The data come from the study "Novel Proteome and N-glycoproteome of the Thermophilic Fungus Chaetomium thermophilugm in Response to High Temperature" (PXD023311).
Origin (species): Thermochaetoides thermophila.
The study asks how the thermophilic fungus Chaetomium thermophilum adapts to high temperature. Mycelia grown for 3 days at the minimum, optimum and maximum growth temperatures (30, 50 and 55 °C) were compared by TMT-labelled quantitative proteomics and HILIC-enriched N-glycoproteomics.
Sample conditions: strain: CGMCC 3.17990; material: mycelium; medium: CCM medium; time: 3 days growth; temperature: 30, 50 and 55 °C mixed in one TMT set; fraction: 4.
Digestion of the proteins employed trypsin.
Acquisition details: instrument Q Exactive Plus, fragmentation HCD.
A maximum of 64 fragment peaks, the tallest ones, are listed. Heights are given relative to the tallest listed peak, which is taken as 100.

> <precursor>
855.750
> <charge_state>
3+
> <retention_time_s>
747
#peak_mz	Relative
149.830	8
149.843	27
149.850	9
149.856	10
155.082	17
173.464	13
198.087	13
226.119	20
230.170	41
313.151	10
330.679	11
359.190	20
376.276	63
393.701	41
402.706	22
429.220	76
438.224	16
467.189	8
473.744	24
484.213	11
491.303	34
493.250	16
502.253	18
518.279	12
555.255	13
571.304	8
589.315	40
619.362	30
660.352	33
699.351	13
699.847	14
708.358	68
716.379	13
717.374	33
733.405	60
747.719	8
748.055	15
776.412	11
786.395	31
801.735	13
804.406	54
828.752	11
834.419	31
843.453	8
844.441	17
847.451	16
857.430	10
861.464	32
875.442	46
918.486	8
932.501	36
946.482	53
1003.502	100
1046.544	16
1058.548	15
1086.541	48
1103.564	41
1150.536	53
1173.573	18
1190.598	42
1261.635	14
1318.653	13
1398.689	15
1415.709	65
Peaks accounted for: y1 +K(tmt) = 376.276 | y2 +D = 491.303 | y3 +Q = 619.362 | y4 +N = 733.405 | y5 +Q = 861.464 | y6 +A = 932.501 | y7 +N = 1046.544 | y8 +G = 1103.564 | y9 +S = 1190.598 | y10 +A = 1261.635 | y11 +G = 1318.653 | y12 +P = 1415.709 | y12++ = 708.358 | b4 = 518.279 | b5 +A = 589.315 | b6 +A = 660.352 | b7 +G = 717.374 | b8 +S = 804.406 | b9 +A = 875.442 | b10 +A = 946.482 | b11 +G = 1003.502 | b12 +M(ox) = 1150.536 | y4-NH3 = 716.379 | y5-H2O = 843.453 | y5-NH3 = 844.441 | y8-NH3 = 1086.541 | y9-NH3 = 1173.573 | y12-NH3 = 1398.689 | y12-NH3++ = 699.847 | b5-H2O = 571.304 | b8-H2O = 786.395 | b9-H2O = 857.430 | a8 = 776.412 | a9 = 847.451 | a10 = 918.486 | parent-CH4SO+++ = 834.419 | internal PG = 155.082 | internal PGA = 226.119 | internal PGAS = 313.151 | internal PGASGN = 484.213 | tag ion = 230.170
Best hit: (tmt)-GGSSAAGSAAGM(ox)PGASGNAQNQDK(tmt) - 0.99
Calculated mass: 2564.2291 Da
Matched intensity: 75%
Backbone bonds with an ion: 20 of 23
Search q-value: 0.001
Protein: Sm domain-containing protein (CTHT_0011670, G0S0Y4)
Organism: Chaetomium thermophilum
Stretches of unproven order: G1-S4